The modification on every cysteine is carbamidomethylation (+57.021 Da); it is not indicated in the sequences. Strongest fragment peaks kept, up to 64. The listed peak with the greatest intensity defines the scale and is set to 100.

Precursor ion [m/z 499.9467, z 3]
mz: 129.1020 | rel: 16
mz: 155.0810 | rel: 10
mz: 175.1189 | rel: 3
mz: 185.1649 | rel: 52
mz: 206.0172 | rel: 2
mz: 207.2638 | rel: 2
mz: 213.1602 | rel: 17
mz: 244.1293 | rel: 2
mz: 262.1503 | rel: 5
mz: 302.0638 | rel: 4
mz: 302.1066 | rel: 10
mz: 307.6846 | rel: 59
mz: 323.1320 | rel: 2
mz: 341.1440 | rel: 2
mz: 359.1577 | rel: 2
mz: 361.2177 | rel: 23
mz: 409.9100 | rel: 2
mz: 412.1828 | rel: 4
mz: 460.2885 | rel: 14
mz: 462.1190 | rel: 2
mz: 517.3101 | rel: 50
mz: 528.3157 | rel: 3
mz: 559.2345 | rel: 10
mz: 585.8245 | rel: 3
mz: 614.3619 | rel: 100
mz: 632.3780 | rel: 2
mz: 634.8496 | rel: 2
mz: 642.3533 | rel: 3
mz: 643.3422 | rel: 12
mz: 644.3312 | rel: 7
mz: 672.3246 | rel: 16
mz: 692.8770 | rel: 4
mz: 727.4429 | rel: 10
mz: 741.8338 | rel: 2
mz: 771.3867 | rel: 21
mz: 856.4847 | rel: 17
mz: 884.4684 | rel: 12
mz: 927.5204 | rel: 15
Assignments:
| m/z | ion |
|---|---|
| 175.1189 | y1+ +R |
| 262.1503 | y2+ +S |
| 361.2177 | y3+ +V |
| 460.2885 | y4+ +V |
| 517.3101 | y5+ +G |
| 614.3619 | y6+ +P |
| 307.6846 | y6++ |
| 727.4429 | y7+ +L |
| 856.4847 | y8+ +E |
| 927.5204 | y9+ +A |
| 528.3157 | y10++ +K |
| 585.8245 | y11++ +D |
| 643.3422 | y12++ +D |
| 692.8770 | y13++ +V |
| 213.1602 | b2+ +LV |
| 642.3533 | b6+ |
| 771.3867 | b7+ +E |
| 884.4684 | b8+ +L |
| 185.1649 | a2+ |
| 155.0810 | int(PG) |
| 244.1293 | int(DK) |
| 359.1577 | int(DDK) |
Candidate: LVDDKAELPGVVSR (confidence 0.99)
Modifications: none
Calculated monoisotopic mass: 1496.8199 Da
Mass error: -1.1 ppm
Bonds covered: 13 of 13
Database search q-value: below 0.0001
Protein match: Probable manganese-dependent inorganic pyrophosphatase (ppaC, A0A3Q8CYC6)
Location: 281-294
Species: Liquorilactobacillus hordei

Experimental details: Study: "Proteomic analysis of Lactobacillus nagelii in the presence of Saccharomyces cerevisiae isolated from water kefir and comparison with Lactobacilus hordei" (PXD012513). Sample details: organism: Liquorilactobacillus hordei; strain: TMW 1.1822; material: whole culture cells; treatment: none (single culture); time: 10 hour; medium: water kefir medium. Protease for the digest: trypsin. The instrument was Q Exactive HF, and the fragmentation method was HCD.